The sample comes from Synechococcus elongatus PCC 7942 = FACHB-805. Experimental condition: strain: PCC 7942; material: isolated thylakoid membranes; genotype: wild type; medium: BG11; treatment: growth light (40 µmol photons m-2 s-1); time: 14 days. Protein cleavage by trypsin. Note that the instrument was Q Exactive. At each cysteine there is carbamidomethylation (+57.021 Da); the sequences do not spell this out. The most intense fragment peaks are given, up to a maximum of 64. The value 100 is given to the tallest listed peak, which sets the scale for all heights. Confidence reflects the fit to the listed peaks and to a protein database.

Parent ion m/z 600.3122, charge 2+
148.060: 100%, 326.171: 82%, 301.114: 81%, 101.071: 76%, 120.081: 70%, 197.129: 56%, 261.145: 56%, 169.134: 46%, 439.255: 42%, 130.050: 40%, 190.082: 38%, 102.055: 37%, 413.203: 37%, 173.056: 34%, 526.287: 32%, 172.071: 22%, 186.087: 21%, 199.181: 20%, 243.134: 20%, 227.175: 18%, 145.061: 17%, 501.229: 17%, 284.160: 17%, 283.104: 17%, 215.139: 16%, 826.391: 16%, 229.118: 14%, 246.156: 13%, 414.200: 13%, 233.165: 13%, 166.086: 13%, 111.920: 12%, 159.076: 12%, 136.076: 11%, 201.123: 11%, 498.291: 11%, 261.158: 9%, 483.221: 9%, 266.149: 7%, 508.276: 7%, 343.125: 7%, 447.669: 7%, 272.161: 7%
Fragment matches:
148.060 y1
261.145 y2
173.056 b2
301.114 b3
414.200 b4
501.229 b5
826.391 b8
130.050 y1-18
243.134 y2-18
283.104 b3-18
483.221 b5-18
145.061 a2
266.149 int SPV-18
284.160 int SPV
326.171 int PVE
413.203 int SPVE
439.255 int PVEL
101.071 imm(Q)
102.055 imm(E)
Ranking:
* DGQISPVELLE: 99%
Modified residues: none
Elemental formula: C52H86N12O20
Share of listed intensity explained: 60%
Bond coverage: 7 of 10
Source protein: DUF1400 domain-containing protein (Synpcc7942_2609, Q31JY0)
Position in protein: 130-140
Observed mass: 1198.610 Da
Peptide ends: one end was not made by the enzyme